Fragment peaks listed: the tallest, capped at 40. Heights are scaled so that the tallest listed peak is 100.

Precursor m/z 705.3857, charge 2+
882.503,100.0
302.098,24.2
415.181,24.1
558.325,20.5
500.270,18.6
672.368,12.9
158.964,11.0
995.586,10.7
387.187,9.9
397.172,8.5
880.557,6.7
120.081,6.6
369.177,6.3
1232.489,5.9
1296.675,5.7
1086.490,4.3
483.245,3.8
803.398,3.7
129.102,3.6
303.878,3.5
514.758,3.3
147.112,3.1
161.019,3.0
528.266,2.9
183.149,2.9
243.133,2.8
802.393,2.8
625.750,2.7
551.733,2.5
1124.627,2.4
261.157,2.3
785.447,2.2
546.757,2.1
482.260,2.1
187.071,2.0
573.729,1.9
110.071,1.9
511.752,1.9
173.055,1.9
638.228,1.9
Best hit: LN[Deamidated]GEIPINPSGGLK 0.98
Cleavages seen: 8 of 13 | Protein match: Acetoacetyl-CoA thiolase (NVIE_020330, A0A060HM92) | Location: 316-329
Marked peaks: 147.112 (y1), 558.325 (y6), 672.368 (y7), 785.447 (y8), 882.503 (y9), 995.586 (y10), 1124.627 (y11), 1296.675 (y13), 415.181 (b4), 528.266 (b5), 129.102 (y1-H2O), 397.172 (b4-H2O), 387.187 (a4), 500.270 (a5), 173.055 (internal N[Deamidated]G), 187.071 (internal GE), 243.133 (internal EI), 302.098 (internal N[Deamidated]GE)

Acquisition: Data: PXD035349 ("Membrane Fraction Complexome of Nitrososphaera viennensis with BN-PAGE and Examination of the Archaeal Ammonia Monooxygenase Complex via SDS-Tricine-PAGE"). The biological source of the sample is Nitrososphaera viennensis EN76. Experimental condition: strain: EN76; material: membrane fraction; medium: freshwater medium with ammonium chloride and pyruvate; setting: continuous bioreactor culture; extract: n-dodecyl-beta-D-maltoside solubilised membrane proteins, gel bands. Protease: trypsin. What were the spectra measured on? Q Exactive HF. Multiply charged fragments may be listed at their singly charged m/z, since the data were charge-deconvoluted.